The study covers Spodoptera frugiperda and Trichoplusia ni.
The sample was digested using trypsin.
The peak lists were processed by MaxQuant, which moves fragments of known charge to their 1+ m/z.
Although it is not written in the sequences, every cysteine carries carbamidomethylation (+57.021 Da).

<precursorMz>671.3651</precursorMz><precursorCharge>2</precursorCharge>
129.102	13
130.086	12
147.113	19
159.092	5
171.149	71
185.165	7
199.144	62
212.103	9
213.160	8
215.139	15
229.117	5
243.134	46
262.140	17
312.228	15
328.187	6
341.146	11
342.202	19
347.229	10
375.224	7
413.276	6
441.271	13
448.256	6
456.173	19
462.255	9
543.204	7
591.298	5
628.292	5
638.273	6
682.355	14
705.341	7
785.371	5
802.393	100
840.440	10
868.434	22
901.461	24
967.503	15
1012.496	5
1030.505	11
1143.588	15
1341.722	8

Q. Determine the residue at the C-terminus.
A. Lysine, i.e. K.

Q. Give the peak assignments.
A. y_1+ = 147.113 | y_3+ = 347.229 | y_4+ = 462.255 | y_5+ = 591.298 | y_6+ = 705.341 | y_7+ = 802.393 | y_8+ = 901.461 | y_9+ = 1030.505 | y_10+ = 1143.588 | b_2+ = 199.144 | b_3+ = 312.228 | b_4+ = 441.271 | y_1-H2O+ = 129.102 | y_1-NH3+ = 130.086 | y_7-NH3+ = 785.371 | y_9-H2O+ = 1012.496 | a_2+ = 171.149 | a_4+ = 413.276 | p+ = 1341.722 | int VL-CO = 185.165 | int PN = 212.103 | int VL = 213.160 | int LE-CO = 215.139 | int EV = 229.117 | int LE = 243.134 | int PNE = 341.146 | int VLE = 342.202 | int PNED = 456.173 | int PNEDS = 543.204

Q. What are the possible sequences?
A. VVLEVPNEDSLK
Assignment confidence: 99%

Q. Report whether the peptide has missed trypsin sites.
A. There are none.